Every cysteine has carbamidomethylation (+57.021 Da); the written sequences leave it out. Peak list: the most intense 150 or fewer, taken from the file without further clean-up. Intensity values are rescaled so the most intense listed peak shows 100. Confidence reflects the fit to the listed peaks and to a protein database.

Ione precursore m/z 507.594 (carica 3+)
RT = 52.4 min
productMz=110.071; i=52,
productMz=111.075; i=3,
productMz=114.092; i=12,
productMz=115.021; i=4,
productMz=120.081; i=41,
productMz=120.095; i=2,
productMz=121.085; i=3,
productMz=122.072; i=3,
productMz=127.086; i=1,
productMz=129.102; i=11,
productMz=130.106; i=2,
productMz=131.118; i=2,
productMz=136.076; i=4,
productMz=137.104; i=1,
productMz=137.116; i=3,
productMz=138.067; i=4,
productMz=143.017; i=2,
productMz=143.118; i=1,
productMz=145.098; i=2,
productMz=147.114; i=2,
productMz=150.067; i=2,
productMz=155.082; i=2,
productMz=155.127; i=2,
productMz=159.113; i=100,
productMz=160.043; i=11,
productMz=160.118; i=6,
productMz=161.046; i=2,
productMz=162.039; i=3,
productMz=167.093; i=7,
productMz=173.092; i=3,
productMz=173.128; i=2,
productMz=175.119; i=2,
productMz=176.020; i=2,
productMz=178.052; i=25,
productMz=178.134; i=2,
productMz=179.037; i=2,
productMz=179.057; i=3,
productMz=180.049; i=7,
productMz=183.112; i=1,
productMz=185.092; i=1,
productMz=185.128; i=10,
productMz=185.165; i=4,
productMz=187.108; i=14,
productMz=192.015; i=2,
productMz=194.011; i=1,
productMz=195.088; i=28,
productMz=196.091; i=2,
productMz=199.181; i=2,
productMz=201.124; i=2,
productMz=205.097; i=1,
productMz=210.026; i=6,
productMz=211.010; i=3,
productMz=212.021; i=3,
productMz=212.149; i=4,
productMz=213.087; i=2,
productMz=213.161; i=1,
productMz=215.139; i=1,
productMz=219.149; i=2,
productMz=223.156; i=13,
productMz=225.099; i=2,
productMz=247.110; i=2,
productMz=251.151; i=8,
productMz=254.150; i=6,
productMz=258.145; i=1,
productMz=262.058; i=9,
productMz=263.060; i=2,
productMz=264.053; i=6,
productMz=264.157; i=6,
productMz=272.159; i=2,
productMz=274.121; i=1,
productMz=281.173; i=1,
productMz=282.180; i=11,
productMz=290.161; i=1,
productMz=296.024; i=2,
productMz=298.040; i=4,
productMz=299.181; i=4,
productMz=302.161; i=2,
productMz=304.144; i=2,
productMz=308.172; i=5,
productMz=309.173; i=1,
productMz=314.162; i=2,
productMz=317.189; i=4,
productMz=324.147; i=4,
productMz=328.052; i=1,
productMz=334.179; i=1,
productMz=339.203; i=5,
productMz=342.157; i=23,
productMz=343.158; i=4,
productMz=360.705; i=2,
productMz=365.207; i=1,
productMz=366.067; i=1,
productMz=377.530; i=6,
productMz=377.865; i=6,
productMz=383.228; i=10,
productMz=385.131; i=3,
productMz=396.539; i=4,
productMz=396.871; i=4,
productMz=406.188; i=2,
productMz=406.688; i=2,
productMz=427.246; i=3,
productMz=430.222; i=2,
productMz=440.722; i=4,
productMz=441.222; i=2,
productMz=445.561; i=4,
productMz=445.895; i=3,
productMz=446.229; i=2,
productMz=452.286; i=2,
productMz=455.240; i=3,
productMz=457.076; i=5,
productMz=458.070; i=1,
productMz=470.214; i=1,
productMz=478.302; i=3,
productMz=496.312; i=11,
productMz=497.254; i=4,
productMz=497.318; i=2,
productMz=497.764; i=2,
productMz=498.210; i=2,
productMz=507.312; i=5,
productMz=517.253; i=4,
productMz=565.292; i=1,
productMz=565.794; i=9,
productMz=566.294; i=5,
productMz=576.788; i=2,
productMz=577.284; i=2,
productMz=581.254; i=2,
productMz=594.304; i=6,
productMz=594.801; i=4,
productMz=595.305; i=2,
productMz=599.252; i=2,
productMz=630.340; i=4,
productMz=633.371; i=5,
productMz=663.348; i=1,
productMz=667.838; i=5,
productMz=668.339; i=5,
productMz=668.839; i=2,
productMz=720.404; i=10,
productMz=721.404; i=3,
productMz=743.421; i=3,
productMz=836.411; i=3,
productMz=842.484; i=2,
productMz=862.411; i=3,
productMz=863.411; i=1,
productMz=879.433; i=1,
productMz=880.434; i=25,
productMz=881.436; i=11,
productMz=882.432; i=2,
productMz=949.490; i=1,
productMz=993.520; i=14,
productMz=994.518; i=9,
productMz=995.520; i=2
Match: SVFGHICSHLTPR[Label:13C(6)15N(4)]
Match confidence: very strong, 99%
Lower-ranked matches: none found
Mods: a heavy SILAC label on R13 | Calculated monoisotopic mass: 1519.7593 Da | Explained intensity: 64% | Cleavages seen: 11 of 12 | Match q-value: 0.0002 | Source protein: Myb-binding protein 1A (MYBBP1A, Q9BQG0) | Protein positions: 672-684 | Taxon: Homo sapiens | Observed mass: 1519.760 Da
Assignments: y1+ = 185.128, y2+ = 282.180, y3+ = 383.228, y4+ = 496.312, y5+ = 633.371, y5++ = 317.189, y6+ = 720.404, y6++ = 360.705, y7+ = 880.434, y7++ = 440.722, y8+ = 993.520, y9++ = 565.794, y10++ = 594.304, y10+++ = 396.539, y11++ = 667.838, y11+++ = 445.561, b2+ = 187.108, b3+ = 334.179, y3-H2O++ = 183.112, y4-H2O+ = 478.302, a2+ = 159.113, internal GH-CO = 167.093, internal GH = 195.088, internal FG = 205.097, internal LT = 215.139, internal HI-CO = 223.156, internal SH = 225.099, internal HI = 251.151, internal IC = 274.121, internal GHI = 308.172, internal FGH = 342.157, internal CSH = 385.131, internal VFGH = 441.222, internal FGHI = 455.240, internal HICS = 498.210, immonium H = 110.071, immonium F = 120.081, immonium H 13C = 111.075, immonium F 13C = 121.085, a2+ 13C = 160.118, internal GH 13C = 196.091, internal GHI 13C = 309.173, internal FGH 13C = 343.158, y10+++ 13C = 396.871, y11+++ 13C = 445.895, y11+++ 13C2 = 446.229, y4+ 13C = 497.318, y9++ 13C = 566.294, y10++ 13C = 594.801, y10++ 13C2 = 595.305, y11++ 13C = 668.339, y11++ 13C2 = 668.839, y6+ 13C = 721.404, y7+ 13C = 881.436, y7+ 13C2 = 882.432, y8+ 13C = 994.518, y8+ 13C2 = 995.520

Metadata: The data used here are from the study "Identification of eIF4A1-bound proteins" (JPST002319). Sample species: Homo sapiens. Conditions of this sample: strain: HEK293; material: cells; extract: streptavidin pulldown; silac mix: light naive cells vs heavy SBP-tagged eIF4A1-expressing cells. Digested with trypsin. Acquisition instrument: Q Exactive.